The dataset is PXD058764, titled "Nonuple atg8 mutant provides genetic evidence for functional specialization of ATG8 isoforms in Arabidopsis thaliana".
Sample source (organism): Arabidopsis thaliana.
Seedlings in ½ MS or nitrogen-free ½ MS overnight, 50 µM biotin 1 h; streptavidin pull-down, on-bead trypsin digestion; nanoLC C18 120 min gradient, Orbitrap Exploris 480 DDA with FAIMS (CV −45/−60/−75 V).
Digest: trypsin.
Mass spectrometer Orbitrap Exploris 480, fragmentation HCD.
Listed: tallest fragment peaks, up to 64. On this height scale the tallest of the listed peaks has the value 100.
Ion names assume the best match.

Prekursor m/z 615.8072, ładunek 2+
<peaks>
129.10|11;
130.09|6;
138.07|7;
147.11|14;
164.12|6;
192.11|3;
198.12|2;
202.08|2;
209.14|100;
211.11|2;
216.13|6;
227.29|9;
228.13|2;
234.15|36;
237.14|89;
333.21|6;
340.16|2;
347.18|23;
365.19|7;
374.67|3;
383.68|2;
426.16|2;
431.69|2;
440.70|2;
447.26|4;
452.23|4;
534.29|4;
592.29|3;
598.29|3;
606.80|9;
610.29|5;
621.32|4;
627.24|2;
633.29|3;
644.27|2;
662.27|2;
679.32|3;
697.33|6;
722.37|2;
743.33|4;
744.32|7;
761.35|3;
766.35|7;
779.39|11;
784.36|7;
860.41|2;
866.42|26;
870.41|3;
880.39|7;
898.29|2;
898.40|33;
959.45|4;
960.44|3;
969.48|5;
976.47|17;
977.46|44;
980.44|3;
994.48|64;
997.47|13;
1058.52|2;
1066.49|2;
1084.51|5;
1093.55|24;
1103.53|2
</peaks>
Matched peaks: a2 at 209.14 | b2 at 237.14 | y10 at 994.48 | y10-17 at 977.46 | y2 at 234.15 | b9 at 898.40 | y9 at 866.42 | y11 at 1093.55 | b3-18 at 347.18 | y10-18 at 976.47 | y1 at 147.11 | b10 at 997.47 | y8 at 779.39 | y1-18 at 129.10 | precursor-18^2+ at 606.80 | b9-18 at 880.39 | b8-18 at 766.35 | b8 at 784.36 | b3 at 365.19 | y1-17 at 130.09 | b7 at 697.33 | y3 at 333.21 | y2-18 at 216.13 | a10 at 969.48 | b6 at 610.29 | b11 at 1084.51 | y6 at 621.32 | y5 at 534.29 | y4 at 447.26 | b4 at 452.23 | b6-18 at 592.29 | a9 at 870.41 | b10-17 at 980.44 | b7-18 at 679.32 | b7-18^2+ at 340.16 | b8-18^2+ at 383.68 | b9-18^2+ at 440.70 | y7 at 722.37 | internal VQ at 228.13 | b11-18 at 1066.49 | internal SN at 202.08
Peptide: HVQSGTSSNVSK
Match probability: 0.99
Next best: none in contention
Formula: C49H83N17O20
Calculated monoisotopic mass: 1229.6000 Da
Backbone bonds with an ion: 11 of 11
Precursor neutral mass: 1229.600 Da
Order not shown by the fragments: none